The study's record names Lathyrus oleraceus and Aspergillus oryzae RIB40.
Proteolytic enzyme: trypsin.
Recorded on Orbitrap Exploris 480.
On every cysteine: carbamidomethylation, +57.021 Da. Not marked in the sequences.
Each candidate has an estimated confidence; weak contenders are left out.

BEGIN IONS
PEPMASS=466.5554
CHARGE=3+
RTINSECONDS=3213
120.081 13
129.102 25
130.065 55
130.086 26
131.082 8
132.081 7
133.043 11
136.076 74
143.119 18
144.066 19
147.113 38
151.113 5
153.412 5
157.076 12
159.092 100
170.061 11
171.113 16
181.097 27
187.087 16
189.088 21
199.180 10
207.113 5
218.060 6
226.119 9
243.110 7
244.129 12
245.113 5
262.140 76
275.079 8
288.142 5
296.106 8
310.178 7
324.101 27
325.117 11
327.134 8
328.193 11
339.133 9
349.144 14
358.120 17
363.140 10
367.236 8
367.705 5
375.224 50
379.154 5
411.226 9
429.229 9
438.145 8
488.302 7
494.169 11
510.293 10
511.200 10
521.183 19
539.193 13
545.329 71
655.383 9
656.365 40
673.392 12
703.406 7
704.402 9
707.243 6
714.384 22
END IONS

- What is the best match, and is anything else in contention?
  YCGGTWQGIIDK [0.99]

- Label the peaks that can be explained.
  129.102 y1-H2O; 130.086 y1-NH3; 133.043 immonium C(cam); 136.076 immonium Y; 143.119 int GI-CO; 147.113 y1; 159.092 immonium W; 171.113 int GI; 218.060 int CG; 244.129 y2-H2O; 245.113 y2-NH3; 262.140 y2; 275.079 int CGG; 296.106 a2; 324.101 b2; 328.193 y6-H2O++; 375.224 y3; 438.145 b4; 511.200 a5; 521.183 b5-H2O; 539.193 b5; 545.329 y5; 655.383 y6-H2O; 656.365 y6-NH3; 673.392 y6

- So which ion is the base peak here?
  m/z 159.092 is immonium W: the immonium ion of tryptophan.